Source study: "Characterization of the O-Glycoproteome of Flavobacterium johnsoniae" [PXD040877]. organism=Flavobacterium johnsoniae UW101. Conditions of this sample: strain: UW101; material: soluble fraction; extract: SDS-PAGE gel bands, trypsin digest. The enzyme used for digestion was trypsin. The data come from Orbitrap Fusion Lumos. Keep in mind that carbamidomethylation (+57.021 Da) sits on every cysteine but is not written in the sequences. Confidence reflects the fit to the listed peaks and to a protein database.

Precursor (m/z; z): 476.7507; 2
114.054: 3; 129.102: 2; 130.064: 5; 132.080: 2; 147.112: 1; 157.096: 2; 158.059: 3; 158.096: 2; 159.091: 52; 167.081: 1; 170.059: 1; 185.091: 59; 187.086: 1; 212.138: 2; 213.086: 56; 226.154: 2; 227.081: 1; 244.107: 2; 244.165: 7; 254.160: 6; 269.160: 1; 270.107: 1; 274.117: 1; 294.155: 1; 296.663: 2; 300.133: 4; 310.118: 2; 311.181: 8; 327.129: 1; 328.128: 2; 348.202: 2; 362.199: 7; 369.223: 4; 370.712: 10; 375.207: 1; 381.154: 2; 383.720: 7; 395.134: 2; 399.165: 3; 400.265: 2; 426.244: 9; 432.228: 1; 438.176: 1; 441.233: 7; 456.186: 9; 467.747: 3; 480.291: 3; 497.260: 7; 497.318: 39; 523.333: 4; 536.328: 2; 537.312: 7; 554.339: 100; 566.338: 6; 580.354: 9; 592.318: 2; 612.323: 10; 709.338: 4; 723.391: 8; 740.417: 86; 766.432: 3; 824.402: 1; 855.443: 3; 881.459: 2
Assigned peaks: {"129.102": "y1-H2O+", "147.112": "y1+", "159.091": "imm W", "185.091": "a2+", "213.086": "b2+", "226.154": "y2-H2O+", "244.107": "int(WG)", "244.165": "y2+", "254.160": "int(PR)", "269.160": "y5-NH3++", "311.181": "int(GPR)", "362.199": "y6-NH3++", "370.712": "y6++", "381.154": "b3-H2O+", "399.165": "b3+", "400.265": "y3+", "438.176": "b4-H2O+", "456.186": "b4+", "467.747": "parent-H2O++", "480.291": "y4-NH3+", "497.260": "int(WGPR)", "497.318": "y4+", "537.312": "y5-NH3+", "554.339": "y5+", "709.338": "b6+", "723.391": "y6-NH3+", "740.417": "y6+", "855.443": "y7+"}
Proposed peptide: [Delta:H(2)C(2)]-ADWGPRPK (possible, 50%)